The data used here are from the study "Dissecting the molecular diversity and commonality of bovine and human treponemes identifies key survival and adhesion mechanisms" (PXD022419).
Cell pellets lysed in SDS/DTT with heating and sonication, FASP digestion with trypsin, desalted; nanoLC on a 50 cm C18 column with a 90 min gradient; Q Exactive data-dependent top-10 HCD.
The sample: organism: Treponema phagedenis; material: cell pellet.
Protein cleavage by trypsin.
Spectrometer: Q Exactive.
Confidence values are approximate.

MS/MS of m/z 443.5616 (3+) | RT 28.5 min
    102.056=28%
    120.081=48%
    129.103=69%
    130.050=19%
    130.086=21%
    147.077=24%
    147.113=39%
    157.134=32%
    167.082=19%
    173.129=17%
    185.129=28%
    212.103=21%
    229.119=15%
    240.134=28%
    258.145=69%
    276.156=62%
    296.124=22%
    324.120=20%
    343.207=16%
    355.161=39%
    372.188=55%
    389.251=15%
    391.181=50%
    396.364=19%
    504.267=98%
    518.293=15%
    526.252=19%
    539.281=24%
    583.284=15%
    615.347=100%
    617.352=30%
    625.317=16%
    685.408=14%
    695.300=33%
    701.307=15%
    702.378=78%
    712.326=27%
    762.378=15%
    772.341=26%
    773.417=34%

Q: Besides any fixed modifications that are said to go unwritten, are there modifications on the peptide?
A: No, none.

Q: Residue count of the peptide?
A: Residues: 11.

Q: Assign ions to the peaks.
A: 504.267: y4, 258.145: b2, 129.103: y1-H2O, 276.156: y2, 372.188: b3, 391.181: y3, 147.113: y1, 355.161: b3-NH3, 695.300: b6-NH3, 617.352: y5, 102.056: immonium E, 240.134: b2-H2O, 712.326: b6, 212.103: internal NP, 130.086: y1-NH3, 229.119: internal LD, 583.284: b5

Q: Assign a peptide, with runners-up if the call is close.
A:
  KENPNELLDEK	almost certain
Likely co-fragmented peptide: LASPETIR, 2+, precursor 443.75. Ions: 185.129: b2, 389.251: y3, 518.293: y4, 615.347: y5, 702.378: y6, 773.417: y7